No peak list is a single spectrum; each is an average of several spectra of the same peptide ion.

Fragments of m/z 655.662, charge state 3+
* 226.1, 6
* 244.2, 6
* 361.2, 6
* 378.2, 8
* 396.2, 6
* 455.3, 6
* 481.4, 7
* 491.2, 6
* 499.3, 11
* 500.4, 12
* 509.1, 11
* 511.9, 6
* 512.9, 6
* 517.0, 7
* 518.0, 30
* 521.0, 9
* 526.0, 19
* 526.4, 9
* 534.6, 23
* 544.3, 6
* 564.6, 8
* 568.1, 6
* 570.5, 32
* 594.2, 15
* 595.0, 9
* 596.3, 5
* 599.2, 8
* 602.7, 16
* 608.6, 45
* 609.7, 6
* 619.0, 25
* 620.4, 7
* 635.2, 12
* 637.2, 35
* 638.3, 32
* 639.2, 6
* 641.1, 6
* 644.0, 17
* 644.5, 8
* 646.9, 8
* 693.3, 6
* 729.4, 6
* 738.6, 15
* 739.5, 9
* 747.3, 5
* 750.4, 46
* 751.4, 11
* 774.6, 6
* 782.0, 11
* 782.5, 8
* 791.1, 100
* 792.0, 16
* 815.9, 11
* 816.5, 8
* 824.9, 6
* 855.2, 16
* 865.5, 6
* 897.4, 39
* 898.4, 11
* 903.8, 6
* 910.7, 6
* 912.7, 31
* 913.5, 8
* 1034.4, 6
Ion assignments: 693.3 is y6 | 750.4 is y7 | 897.4 is y8 | 1034.4 is y9 | 518.0 is y9++ | 619.0 is y11++ | 747.3 is y13++ | 791.1 is y14++ | 855.2 is y15++ | 570.5 is y15+++ | 912.7 is y16++ | 729.4 is b6 | 534.6 is b9++ | 608.6 is b10++ | 637.2 is b11++ | 774.6 is b13++ | 824.9 is b14++ | 738.6 is y13-H2O++ | 782.0 is y14-H2O++ | 455.3 is b4-NH3 | 526.0 is b9-H2O++ | 815.9 is b14-H2O++ | 751.4 is y7 iso1 | 898.4 is y8 iso1
Match: (+42.01)-VDKSQETTHFGFQTVAK - firm
Formula: C87H133N23O29
Calculated monoisotopic mass: 1963.9640 Da
Bond coverage: 11 of 16
Organism: Escherichia coli

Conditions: The material is from Escherichia coli. Fragmentation mode: CID. Low-resolution MS/MS; allow 0.5 m/z on fragment masses.